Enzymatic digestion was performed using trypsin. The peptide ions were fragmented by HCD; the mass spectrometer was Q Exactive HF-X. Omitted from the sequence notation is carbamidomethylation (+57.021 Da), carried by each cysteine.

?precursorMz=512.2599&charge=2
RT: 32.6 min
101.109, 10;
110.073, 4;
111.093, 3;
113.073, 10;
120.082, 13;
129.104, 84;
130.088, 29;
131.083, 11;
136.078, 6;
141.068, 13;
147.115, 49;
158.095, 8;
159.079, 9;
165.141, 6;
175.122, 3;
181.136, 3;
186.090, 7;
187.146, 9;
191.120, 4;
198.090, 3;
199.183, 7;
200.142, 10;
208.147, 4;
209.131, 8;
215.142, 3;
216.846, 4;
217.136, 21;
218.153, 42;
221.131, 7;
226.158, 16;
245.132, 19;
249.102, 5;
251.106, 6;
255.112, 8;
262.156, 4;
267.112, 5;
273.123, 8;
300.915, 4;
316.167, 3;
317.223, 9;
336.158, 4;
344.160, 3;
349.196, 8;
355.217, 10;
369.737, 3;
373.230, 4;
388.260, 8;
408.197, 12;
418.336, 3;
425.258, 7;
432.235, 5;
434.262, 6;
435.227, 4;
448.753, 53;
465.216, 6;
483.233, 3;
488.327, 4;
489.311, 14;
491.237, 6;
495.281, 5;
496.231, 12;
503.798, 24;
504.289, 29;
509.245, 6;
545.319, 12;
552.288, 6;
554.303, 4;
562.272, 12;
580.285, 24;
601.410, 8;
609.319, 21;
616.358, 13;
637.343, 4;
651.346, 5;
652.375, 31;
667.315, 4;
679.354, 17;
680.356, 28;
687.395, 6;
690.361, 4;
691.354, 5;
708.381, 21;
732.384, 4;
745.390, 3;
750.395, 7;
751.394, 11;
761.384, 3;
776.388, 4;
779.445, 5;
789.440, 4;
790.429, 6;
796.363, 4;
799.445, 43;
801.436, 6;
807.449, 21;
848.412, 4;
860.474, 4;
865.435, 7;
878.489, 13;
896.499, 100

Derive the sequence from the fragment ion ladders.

Precursor m/z = 512.2599, charge = 2+, neutral mass = 1022.505 Da.

y ladder (C-terminus first), start = water + proton (19.018):
y1 147.115: +128.097 = K
y2 218.153: +71.038 = A
y3 349.196: +131.043 = M
y4 496.231: +147.035 = M(+15.99)
y5 609.319: +113.088 = L/I
y6 680.356: +71.037 = A
y7 751.394: +71.038 = A
y8 865.435: +114.041 = N
MH+ exceeds the last y ion by 158.08, corresponding to a mass that would fit A + S, or G + T

b ions in order from the N-terminus, measured from a proton (1.007):
b2 159.079: +158.072 = a mass that would fit A + S, or G + T
b3 273.123: +114.044 = N
b4 344.160: +71.037 = A

From these steps alone: {158.072}NAALM[Oxidation]MAK. Leu and Ile weigh the same, so both are written L.

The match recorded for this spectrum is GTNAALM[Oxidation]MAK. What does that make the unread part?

GT accounts for the 158.072 gap (calc. 158.069).
Whole peptide: calculated 1022.489 Da, measured 1022.505.

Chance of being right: 0.95
What each peak is: 101.109 Imm-K; 129.104 y1-H2O; 130.088 y1-NH3; 131.083 a2; 141.068 b2-H2O; 147.115 y1; 159.079 b2; 200.142 y2-H2O; 218.153 y2; 255.112 b3-H2O; 273.123 b3; 316.167 a4; 344.160 b4; 349.196 y3; 432.235 y4-CH4SO; 496.231 y4; 545.319 y5-CH4SO; 609.319 y5; 616.358 y6-CH4SO; 680.356 y6; 687.395 y7-CH4SO; 751.394 y7; 801.436 y8-CH4SO; 848.412 y8-NH3; 865.435 y8
Probable second peptide in the scan: KPFYTAVAK, charge 2, m/z 512.80; its peaks: 226.158 b2; 317.223 y3; 373.230 b3; 388.260 y4; 489.311 y5; 637.343 b5; 652.375 y6; 708.381 b6; 799.445 y7; 807.449 b7; 878.489 b8; 896.499 y8